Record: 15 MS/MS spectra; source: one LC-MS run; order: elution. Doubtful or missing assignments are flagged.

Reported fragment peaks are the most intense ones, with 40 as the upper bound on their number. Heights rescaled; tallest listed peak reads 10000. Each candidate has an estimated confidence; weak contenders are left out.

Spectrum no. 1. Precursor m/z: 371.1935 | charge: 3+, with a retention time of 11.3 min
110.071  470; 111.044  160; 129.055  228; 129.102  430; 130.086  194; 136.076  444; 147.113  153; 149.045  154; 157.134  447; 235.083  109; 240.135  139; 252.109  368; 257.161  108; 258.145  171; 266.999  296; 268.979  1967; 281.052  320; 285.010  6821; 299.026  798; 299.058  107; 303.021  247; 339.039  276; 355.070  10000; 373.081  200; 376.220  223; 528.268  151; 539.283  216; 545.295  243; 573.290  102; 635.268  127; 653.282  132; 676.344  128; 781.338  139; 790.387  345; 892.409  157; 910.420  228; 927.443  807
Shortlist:
1. ALHNHYTQK | highly likely, 90%
Modified residues: none
Formula: C49H74N16O14
Bond coverage: 6 of 8
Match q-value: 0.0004
Observed mass: 1110.559 Da
Annotated peaks:
* 927.44 = y7
* 110.07 = imm. H
* 157.13 = a2
* 136.08 = imm. Y
* 129.10 = y1-H2O
* 790.39 = y6
* 545.30 = a5
* 910.42 = y7-NH3
* 376.22 = y3
* 539.28 = y4
* 130.09 = y1-NH3
* 258.15 = y2-NH3
* 147.11 = y1
* 676.34 = y5
* 257.16 = y2-H2O
* 573.29 = b5

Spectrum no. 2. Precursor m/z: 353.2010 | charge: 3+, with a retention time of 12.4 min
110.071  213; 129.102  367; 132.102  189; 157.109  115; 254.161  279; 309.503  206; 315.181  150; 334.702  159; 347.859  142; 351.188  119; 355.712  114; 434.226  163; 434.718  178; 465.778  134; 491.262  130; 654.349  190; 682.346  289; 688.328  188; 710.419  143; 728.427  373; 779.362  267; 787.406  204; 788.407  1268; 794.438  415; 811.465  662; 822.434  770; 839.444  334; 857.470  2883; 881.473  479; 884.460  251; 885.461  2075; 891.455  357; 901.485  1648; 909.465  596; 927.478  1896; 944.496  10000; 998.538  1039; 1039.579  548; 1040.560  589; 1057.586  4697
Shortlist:
1. RPSGRRESL | highly likely, 90%
Modified residues: none
Formula: C42H76N18O14
Bond coverage: 4 of 8
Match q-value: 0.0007
From protein: Inositol 1,4,5-trisphosphate-gated calcium channel ITPR1 (ITPR1, Q14643)
Position in protein: 1757-1765
Species: Homo sapiens
Observed mass: 1056.581 Da
Annotated peaks:
* 1057.59 = p
* 901.49 = y8
* 822.43 = b7-NH3
* 909.47 = b8-NH3
* 254.16 = b2
* 884.46 = y8-NH3
* 787.41 = y7-NH3
* 132.10 = y1
* 710.42 = b6
* 355.71 = b6++

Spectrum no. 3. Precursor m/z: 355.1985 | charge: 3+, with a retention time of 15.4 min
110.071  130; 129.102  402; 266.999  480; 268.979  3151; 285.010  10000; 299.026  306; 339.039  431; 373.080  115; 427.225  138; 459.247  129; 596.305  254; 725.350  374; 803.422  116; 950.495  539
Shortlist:
1. IPKEHHRF | highly likely, 90%
Modified residues: none
Formula: C49H74N16O11
Bond coverage: 5 of 7
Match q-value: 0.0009
From protein: Vigilin (HDLBP, Q00341)
Position in protein: 157-164
Species: Homo sapiens
Observed mass: 1062.574 Da
Annotated peaks:
* 950.50 = y7
* 725.35 = y5
* 596.31 = y4
* 427.23 = y6++
* 110.07 = imm. H
* 459.25 = y3

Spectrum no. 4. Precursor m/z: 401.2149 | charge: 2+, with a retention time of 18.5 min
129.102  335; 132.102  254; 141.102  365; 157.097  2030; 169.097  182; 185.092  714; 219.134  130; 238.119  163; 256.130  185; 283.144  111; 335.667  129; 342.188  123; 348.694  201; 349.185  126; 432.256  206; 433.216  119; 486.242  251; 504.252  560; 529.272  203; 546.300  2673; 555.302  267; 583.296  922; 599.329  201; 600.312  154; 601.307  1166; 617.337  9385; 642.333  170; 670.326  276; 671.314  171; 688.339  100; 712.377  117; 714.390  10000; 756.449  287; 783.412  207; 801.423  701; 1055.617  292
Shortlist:
1. SPANRGSL | almost certain, 99%
Modified residues: none
Formula: C32H56N12O12
Bond coverage: 6 of 7
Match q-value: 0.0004
From protein: Dedicator of cytokinesis protein 11 (DOCK11, Q5JSL3)
Position in protein: 1208-1215
Species: Homo sapiens
Observed mass: 800.415 Da
Annotated peaks:
* 714.39 = y7
* 617.34 = y6
* 546.30 = y5
* 157.10 = a2
* 583.30 = b6
* 185.09 = b2
* 801.42 = p
* 141.10 = internal PA-CO
* 670.33 = b7
* 555.30 = a6
* 132.10 = y1
* 432.26 = y4
* 529.27 = y5-NH3
* 348.69 = y7-H2O++
* 599.33 = y6-H2O
* 256.13 = b3
* 169.10 = internal PA
* 642.33 = a7
* 238.12 = b3-H2O
* 600.31 = y6-NH3
* 219.13 = y2
* 335.67 = b7++
* 349.19 = y7-NH3++
* 342.19 = internal ANR
* 283.14 = b6-H2O++

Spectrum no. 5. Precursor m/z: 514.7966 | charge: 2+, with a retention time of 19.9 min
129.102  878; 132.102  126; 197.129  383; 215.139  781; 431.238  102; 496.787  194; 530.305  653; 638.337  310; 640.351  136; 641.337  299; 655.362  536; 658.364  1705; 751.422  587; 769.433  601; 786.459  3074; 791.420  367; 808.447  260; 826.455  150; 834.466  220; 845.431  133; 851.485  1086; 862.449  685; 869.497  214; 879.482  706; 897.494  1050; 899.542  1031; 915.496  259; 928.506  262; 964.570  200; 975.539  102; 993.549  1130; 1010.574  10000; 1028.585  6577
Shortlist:
1. ELKQRNGAL | almost certain, 99%
Modified residues: none
Formula: C43H77N15O14
Bond coverage: 7 of 8
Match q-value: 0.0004
From protein: Nucleoprotein TPR (TPR, P12270)
Position in protein: 1580-1588
Species: Homo sapiens
Observed mass: 1027.579 Da
Annotated peaks:
* 1028.59 = p
* 786.46 = y7
* 658.36 = y6
* 897.49 = b8
* 899.54 = y8
* 215.14 = a2
* 879.48 = b8-H2O
* 530.31 = y5
* 769.43 = b6
* 751.42 = b6-H2O
* 641.34 = y6-NH3
* 808.45 = b7-H2O
* 869.50 = a8
* 826.46 = b7
* 132.10 = y1

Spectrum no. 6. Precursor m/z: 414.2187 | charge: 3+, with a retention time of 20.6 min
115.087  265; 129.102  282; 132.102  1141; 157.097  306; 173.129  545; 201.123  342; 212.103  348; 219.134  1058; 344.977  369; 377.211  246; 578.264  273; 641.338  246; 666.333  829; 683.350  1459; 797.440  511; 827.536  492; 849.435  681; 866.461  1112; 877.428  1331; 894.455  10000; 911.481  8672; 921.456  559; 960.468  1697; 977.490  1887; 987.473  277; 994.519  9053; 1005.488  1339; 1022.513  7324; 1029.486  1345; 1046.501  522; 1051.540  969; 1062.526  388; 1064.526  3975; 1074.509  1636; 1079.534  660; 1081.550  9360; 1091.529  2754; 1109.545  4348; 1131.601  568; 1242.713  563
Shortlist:
1. SPREGRPNQSL | highly likely, 90%
Modified residues: none
Formula: C50H85N19O18
Bond coverage: 3 of 10
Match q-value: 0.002
From protein: 3'-5' exoribonuclease HELZ2 (HELZ2, Q9BYK8)
Position in protein: 2515-2525
Species: Homo sapiens
Observed mass: 1239.634 Da
Annotated peaks:
* 894.46 = b8
* 1081.55 = a10
* 994.52 = a9
* 1022.51 = b9
* 1109.55 = b10
* 1091.53 = b10-H2O
* 1005.49 = b9-NH3
* 877.43 = b8-NH3
* 132.10 = y1
* 866.46 = a8
* 219.13 = y2
* 666.33 = b6-NH3
* 212.10 = internal PN
* 201.12 = y2-H2O
* 157.10 = a2

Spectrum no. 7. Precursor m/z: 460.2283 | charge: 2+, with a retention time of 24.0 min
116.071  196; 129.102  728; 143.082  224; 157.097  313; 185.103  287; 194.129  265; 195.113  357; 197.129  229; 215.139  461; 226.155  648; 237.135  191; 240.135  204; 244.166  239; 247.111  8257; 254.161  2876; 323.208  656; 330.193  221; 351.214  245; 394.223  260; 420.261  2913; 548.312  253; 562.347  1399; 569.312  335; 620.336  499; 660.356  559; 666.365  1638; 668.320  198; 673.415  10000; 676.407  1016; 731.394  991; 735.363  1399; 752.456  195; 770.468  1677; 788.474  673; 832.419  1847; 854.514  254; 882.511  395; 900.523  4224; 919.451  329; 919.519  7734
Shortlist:
1. SPDSRASSL | highly likely, 85%
2. none of these | less likely, 15%
Modified residues: none
Formula: C36H62N12O16
Bond coverage: 3 of 8
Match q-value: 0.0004
From protein: LIM domain and actin-binding protein 1 (LIMA1, Q9UHB6)
Position in protein: 362-370
Species: Homo sapiens
Observed mass: 918.442 Da
Annotated peaks:
* 832.42 = y8
* 735.36 = y7
* 620.34 = y6
* 919.45 = p
* 157.10 = a2
Apparently also in the isolation window: PRPPPKPM/2 at m/z 460.26, with y2 247.11, b2 254.16, b3 351.21, y5 569.31, y6 666.37, b6 673.42, b7 770.47

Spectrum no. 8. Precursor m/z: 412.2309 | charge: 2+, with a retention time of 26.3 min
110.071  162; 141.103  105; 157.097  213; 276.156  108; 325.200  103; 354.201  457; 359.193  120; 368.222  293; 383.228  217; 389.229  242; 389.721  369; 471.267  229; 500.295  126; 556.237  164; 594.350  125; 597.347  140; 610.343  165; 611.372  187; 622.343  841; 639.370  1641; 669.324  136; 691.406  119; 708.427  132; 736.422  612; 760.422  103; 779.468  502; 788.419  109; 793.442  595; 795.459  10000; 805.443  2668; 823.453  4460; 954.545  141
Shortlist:
1. VGAARAAAH | more likely than not, 80%
2. none of these | less likely, 20%
Observed mass: 822.447 Da
Annotated peaks:
* 823.45 = p
* 157.10 = b2
* 110.07 = imm. H
* 597.35 = b7

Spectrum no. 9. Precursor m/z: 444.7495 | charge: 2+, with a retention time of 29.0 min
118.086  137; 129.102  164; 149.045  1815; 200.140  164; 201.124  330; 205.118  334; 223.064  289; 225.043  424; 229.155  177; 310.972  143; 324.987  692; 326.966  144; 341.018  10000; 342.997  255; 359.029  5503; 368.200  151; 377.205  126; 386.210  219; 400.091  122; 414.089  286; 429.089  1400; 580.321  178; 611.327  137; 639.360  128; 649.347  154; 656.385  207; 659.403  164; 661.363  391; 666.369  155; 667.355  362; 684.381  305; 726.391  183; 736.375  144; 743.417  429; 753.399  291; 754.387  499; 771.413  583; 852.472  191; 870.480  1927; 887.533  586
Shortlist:
1. QVRVGGSSV | highly likely, 90%
Modified residues: none
Formula: C36H65N13O13
Bond coverage: 3 of 8
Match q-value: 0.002
From protein: Catenin delta-1 (CTNND1, O60716)
Position in protein: 262-270
Species: Homo sapiens
Observed mass: 887.484 Da
Annotated peaks:
* 771.41 = b8
* 754.39 = b8-NH3
* 743.42 = a8
* 661.36 = y7
* 667.36 = b7-NH3
* 205.12 = y2
* 684.38 = b7
* 753.40 = b8-H2O
* 386.21 = b8++
* 656.39 = a7
* 580.32 = b6-NH3
* 200.14 = a2
* 666.37 = b7-H2O
* 118.09 = y1
* 377.21 = b8-H2O++

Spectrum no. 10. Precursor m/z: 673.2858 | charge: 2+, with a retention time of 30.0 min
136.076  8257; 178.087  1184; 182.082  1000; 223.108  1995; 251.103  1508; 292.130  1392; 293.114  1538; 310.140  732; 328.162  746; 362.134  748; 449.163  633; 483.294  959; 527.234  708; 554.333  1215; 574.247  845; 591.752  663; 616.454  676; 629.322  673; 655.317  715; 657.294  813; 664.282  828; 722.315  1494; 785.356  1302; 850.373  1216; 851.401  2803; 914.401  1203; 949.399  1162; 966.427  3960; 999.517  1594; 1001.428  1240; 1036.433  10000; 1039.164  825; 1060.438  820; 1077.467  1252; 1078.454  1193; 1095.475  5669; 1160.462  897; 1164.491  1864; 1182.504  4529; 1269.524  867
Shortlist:
1. YSEDARQGEQY | almost certain, 99%
Modified residues: none
Formula: C56H80N16O23
Bond coverage: 8 of 10
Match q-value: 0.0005
From protein: Inositol polyphosphate-5-phosphatase A (INPP5A, Q14642)
Position in protein: 329-339
Species: Homo sapiens
Observed mass: 1344.557 Da
Annotated peaks:
* 1036.43 = b9
* 136.08 = imm. Y
* 1095.48 = y9
* 1182.50 = y10
* 966.43 = y8
* 851.40 = y7
* 223.11 = a2
* 1164.49 = b10
* 293.11 = y2-NH3
* 251.10 = b2
* 722.32 = b6
* 292.13 = y2-H2O
* 1077.47 = y9-H2O
* 850.37 = b7
* 1078.45 = y9-NH3
* 949.40 = y8-NH3
* 182.08 = y1
* 664.28 = p-H2O++
* 362.13 = b3-H2O
* 310.14 = y2
* 591.75 = y10++

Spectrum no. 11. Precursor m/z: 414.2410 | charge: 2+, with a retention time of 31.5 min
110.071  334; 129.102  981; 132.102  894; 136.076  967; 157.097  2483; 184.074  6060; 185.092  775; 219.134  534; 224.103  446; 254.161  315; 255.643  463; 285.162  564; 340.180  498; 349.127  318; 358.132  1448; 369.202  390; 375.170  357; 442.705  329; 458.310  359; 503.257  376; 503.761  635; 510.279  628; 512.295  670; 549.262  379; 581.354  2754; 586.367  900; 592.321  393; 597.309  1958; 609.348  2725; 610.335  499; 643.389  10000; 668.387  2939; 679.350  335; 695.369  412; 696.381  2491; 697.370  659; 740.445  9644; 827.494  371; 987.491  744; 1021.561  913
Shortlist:
1. SPGQRAVL | almost certain, 99%
Modified residues: none
Formula: C35H62N12O11
Bond coverage: 6 of 7
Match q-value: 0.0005
From protein: Sterol regulatory element-binding protein 2 (SREBF2, Q12772)
Position in protein: 1098-1105
Species: Homo sapiens
Observed mass: 826.467 Da
Annotated peaks:
* 643.39 = y6
* 740.45 = y7
* 668.39 = a7
* 609.35 = internal PGQRAV
* 696.38 = b7
* 157.10 = a2
* 597.31 = b6
* 586.37 = y5
* 132.10 = y1
* 185.09 = b2
* 510.28 = internal PGQRA
* 340.18 = b7-NH3++
* 224.10 = b3-H2O
* 458.31 = y4
* 679.35 = b7-NH3

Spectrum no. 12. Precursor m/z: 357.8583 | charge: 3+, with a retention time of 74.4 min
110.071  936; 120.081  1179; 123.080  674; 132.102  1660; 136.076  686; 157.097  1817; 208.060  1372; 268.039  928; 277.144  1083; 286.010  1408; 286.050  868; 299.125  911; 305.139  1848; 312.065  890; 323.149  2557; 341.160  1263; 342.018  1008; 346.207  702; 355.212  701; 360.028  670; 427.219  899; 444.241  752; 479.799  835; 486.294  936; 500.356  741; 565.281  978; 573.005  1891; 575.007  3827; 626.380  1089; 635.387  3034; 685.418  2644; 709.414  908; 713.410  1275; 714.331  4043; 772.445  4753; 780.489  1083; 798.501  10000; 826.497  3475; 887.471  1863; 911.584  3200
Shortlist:
1. SPDHFRLSL | almost certain, 99%
Modified residues: none
Formula: C48H74N14O14
Bond coverage: 5 of 8
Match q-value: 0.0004
From protein: Ubiquitin carboxyl-terminal hydrolase 34 (USP34, Q70CQ2)
Position in protein: 1000-1008
Species: Homo sapiens
Observed mass: 1070.553 Da
Annotated peaks:
* 772.45 = y6
* 635.39 = y5
* 887.47 = y7
* 157.10 = a2
* 132.10 = y1
* 120.08 = imm. F
* 110.07 = imm. H
* 427.22 = b7++
* 444.24 = y7++

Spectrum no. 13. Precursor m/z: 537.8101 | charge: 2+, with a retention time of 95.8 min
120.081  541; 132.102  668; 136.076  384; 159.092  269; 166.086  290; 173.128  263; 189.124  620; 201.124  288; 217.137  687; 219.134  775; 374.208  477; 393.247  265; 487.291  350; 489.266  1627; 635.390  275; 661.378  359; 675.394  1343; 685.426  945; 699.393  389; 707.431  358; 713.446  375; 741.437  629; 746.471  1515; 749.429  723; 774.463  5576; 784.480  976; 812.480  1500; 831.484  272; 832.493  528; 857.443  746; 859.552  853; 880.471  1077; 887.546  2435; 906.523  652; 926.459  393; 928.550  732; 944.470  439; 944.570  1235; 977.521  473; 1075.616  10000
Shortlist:
1. APFIRNIIM | highly likely, 90%
Modified residues: none
Formula: C50H83N13O11S
Bond coverage: 3 of 8
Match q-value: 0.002
From protein: GPI ethanolamine phosphate transferase 1 (PIGN, O95427)
Position in protein: 70-78
Species: Homo sapiens
Observed mass: 1073.606 Da
Annotated peaks:
* 812.48 = b7
* 784.48 = a7
* 906.52 = y7
* 120.08 = imm. F
* 699.39 = b6

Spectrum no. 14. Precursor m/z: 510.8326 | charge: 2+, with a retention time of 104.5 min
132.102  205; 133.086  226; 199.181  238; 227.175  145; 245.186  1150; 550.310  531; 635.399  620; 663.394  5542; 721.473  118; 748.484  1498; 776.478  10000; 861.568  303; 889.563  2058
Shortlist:
1. RPAGPALLLL | highly likely, 90%
Modified residues: none
Formula: C48H85N13O11
Bond coverage: 4 of 9
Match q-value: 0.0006
From protein: Tissue alpha-L-fucosidase (FUCA1, P04066)
Position in protein: 9-18
Species: Homo sapiens
Observed mass: 1019.651 Da
Annotated peaks:
* 776.48 = b8
* 663.39 = b7
* 889.56 = b9
* 748.48 = a8
* 245.19 = y2
* 635.40 = a7
* 550.31 = b6
* 861.57 = a9
* 132.10 = y1
* 227.18 = y2-H2O

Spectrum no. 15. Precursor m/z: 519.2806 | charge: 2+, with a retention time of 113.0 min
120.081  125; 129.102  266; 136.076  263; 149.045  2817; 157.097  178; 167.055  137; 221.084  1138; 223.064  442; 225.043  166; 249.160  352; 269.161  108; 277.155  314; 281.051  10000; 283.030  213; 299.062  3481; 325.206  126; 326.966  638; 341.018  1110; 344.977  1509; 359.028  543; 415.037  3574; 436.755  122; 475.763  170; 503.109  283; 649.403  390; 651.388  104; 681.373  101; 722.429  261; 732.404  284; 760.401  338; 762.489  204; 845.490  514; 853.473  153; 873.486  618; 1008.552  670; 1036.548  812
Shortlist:
1. SPMALFLKM | highly likely, 90%
Modified residues: none
Formula: C48H80N10O11S2
Bond coverage: 5 of 8
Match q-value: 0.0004
From protein: Tyrosine-protein kinase JAK1 (JAK1, P23458)
Position in protein: 1083-1091
Species: Homo sapiens
Observed mass: 1036.547 Da
Annotated peaks:
* 760.40 = b7
* 722.43 = y6
* 157.10 = a2
* 475.76 = y8++
* 853.47 = y7
* 120.08 = imm. F
* 651.39 = y5

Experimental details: Organism: Homo sapiens. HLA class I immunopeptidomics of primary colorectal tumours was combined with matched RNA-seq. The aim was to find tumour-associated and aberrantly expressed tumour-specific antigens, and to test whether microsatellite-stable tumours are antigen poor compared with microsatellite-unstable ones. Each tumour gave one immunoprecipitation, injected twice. The sample: material: primary tumor tissue (colon); clinical group: colorectal adenocarcinoma; extract: HLA class I peptides (W6/32 immunoprecipitation). Keep in mind that nobody digested this sample with a protease before measuring it. Note that the instrument was Orbitrap Ascend.